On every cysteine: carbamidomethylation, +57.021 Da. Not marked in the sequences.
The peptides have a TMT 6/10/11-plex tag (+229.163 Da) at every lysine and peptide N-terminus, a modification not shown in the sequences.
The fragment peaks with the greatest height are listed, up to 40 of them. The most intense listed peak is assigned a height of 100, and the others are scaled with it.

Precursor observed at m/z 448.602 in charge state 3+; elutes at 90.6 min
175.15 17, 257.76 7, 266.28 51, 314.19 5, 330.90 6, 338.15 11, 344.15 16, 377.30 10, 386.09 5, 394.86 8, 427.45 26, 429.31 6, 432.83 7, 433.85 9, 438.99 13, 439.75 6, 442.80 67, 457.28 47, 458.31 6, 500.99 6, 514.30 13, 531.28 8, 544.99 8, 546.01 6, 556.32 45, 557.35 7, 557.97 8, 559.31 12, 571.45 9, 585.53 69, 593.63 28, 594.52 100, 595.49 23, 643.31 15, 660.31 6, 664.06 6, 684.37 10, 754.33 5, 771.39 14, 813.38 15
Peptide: NLVQESLRR
Confidence: 99%
Matched intensity: 59% | Cleavages seen: 6 of 8 | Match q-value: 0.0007 | Source protein: Urocanate hydratase (Uroc1, D3ZIC2) | Position in protein: 377-385 | Order taken from the database: S6-R8
What each peak is:
  585.53 b8++
  442.80 p-H2O+++
  266.28 y4++
  457.28 b2
  556.32 b3
  175.15 y1
  344.15 b1
  813.38 b5
  643.31 y5-NH3
  771.39 y6-NH3
  514.30 y4-NH3
  684.37 b4
  394.86 y6++
  531.28 y4
  557.35 b3 isotope
  330.90 y5++
  429.31 a2
  660.31 y5
  500.99 y8++
  458.31 b2 isotope
  314.19 y2-NH3

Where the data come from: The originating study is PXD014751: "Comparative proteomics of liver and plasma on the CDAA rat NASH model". Material from Rattus norvegicus was analysed. Conditions of this sample: strain: Han Wistar (RjHan:WI); time: 12 weeks on diet; diet: CDAA and CSAA animals mixed in one TMT plex. Proteins were digested with trypsin. Note that the data were acquired on Orbitrap Fusion Lumos with CID fragmentation. The fragment scans are low resolution (about ±0.5 m/z).